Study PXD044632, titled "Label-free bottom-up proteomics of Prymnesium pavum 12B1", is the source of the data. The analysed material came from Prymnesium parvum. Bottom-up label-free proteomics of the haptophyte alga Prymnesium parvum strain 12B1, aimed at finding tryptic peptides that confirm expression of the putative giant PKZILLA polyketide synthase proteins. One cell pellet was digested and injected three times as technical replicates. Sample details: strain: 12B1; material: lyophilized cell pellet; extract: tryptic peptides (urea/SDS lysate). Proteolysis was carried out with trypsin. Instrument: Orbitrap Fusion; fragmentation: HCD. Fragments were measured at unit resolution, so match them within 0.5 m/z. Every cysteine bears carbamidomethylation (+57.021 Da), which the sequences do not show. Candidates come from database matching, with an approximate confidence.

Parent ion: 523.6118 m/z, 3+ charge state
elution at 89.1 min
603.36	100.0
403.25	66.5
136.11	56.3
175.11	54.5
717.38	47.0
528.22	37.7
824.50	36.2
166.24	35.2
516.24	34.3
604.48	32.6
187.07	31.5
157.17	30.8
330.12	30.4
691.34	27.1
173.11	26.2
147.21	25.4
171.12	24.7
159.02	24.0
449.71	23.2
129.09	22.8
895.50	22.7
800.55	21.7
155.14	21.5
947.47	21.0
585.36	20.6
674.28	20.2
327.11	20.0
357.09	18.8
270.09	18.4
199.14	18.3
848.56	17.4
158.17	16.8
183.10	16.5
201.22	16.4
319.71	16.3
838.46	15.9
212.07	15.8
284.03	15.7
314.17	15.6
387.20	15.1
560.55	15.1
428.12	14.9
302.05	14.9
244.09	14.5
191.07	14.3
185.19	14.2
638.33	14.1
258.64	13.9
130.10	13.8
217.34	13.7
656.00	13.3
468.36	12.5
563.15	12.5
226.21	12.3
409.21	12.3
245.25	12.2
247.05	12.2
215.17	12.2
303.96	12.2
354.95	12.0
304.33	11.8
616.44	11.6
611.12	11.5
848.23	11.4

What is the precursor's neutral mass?
In daltons, 1567.814, from (m/z − 1.00728) × 3.

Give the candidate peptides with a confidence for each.
1) LPEQLGADAASLVER (confidence 99%)

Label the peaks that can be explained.
175.11	y1
403.25	y3
516.24	y4
258.64	y4²⁺
603.36	y5
674.28	y6
468.36	b4
638.33	b6
824.50	b8
895.50	b9
157.17	y1-H2O
585.36	y5-H2O
691.34	b7-H2O
183.10	a2
604.48	y5+i